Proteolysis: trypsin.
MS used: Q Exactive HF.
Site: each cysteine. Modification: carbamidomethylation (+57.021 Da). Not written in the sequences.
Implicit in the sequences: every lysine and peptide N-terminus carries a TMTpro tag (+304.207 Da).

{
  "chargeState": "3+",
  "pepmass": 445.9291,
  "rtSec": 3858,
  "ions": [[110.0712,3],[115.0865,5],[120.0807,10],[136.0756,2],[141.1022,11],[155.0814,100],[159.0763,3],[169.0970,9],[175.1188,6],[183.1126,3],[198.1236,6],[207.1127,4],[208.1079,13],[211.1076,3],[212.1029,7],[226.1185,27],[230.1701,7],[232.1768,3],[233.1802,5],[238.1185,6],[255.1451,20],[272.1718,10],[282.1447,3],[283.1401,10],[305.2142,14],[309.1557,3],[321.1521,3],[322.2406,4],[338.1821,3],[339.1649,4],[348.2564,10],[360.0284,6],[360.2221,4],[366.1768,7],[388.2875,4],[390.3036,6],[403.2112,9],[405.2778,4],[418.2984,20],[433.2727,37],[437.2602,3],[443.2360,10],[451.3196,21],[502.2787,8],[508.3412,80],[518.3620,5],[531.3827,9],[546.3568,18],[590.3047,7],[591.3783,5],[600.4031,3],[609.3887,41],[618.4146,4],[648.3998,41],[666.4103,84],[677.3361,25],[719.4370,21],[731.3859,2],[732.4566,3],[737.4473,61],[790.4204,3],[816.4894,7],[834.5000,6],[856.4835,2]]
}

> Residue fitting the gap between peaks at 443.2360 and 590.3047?
Between the peaks lies a gap of 147.0687, matching phenylalanine (F), for which the residue mass is 147.0684.

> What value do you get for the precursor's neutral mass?
The value is 1334.765 Da, the product of (m/z − 1.00728) and 3.

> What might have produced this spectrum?
QLLSFGNPR
Conf.: 99%

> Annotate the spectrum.
F immonium = 120.0807, y1 = 175.1188, y2-NH3 = 255.1451, y2 = 272.1718, cleaved tag = 305.2142, a1 = 405.2778, b1 = 433.2727, y4 = 443.2360, a2 = 518.3620, b2 = 546.3568, y5 = 590.3047, y6 = 677.3361, y7 = 790.4204

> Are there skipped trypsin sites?
No site was missed.

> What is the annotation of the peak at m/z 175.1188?
Peak m/z 175.1188 -> y1: the last residue (R), charge 1+.

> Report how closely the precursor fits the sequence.
Calc. m/z 445.9283, error +1.8 ppm.